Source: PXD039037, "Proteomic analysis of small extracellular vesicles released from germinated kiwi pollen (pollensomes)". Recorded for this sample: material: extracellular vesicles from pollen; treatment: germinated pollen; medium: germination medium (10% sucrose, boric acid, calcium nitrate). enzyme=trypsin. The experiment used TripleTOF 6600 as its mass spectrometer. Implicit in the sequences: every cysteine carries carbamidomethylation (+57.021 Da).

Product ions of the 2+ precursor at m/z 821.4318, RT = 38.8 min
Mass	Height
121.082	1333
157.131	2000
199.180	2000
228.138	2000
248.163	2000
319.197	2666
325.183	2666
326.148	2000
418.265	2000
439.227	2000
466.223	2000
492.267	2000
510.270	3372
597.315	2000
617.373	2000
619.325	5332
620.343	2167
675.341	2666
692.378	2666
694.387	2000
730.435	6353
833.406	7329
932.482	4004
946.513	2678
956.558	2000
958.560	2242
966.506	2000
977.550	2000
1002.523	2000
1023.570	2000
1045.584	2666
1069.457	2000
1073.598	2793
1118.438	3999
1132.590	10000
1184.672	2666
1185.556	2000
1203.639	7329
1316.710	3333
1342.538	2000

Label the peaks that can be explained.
{"y5": 619.325, "y7": 833.406, "y8": 932.482, "y9": 1045.584, "y10": 1132.590, "y11": 1203.639, "y12": 1316.710, "b3": 326.148, "b4": 439.227, "b5": 510.270, "b7-H2O": 692.378}

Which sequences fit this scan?
NPNLASLVVDPEFAR
Estimated probability: 99%

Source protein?
6-phosphogluconate dehydrogenase, decarboxylating (CEY00_Acc20070, A0A2R6Q8J4), residues 394 to 408.

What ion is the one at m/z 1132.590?
That's y10 at m/z 1132.590, in other words the last 10 residues (SLVVDPEFAR), charge 1+.